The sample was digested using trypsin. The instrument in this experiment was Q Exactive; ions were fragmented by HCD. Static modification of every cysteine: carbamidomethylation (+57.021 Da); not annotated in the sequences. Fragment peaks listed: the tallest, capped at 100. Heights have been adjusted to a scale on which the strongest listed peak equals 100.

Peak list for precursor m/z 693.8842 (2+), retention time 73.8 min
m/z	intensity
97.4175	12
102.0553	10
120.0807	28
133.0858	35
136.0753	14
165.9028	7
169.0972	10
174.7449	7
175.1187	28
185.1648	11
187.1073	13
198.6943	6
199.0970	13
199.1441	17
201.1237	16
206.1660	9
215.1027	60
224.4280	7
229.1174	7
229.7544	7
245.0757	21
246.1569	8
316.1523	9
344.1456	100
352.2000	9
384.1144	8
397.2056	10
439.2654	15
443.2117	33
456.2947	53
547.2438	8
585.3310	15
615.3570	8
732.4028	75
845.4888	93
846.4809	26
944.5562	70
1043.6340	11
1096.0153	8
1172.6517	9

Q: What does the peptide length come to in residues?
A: 12 residues long.

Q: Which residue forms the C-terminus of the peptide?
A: R (arginine).

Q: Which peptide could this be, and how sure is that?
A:
1. VDEVVIFEPLAR (99%)

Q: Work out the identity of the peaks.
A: immonium E 102.06; immonium F 120.08; y1 175.12; a2 187.11; int VV 199.14; int EV-CO 201.12; b2 215.10; int EV 229.12; int DE 245.08; y2 246.16; a3 316.15; b3 344.15; y4-NH3 439.27; b4 443.21; y4 456.29; y5 585.33; y6 732.40; y7 845.49; y8 944.56; y9 1043.63; y10 1172.65

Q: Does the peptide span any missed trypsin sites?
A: It has none.

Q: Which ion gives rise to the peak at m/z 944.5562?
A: For m/z 944.5562, the assignment is y8: the last 8 residues (VIFEPLAR), charge 1+.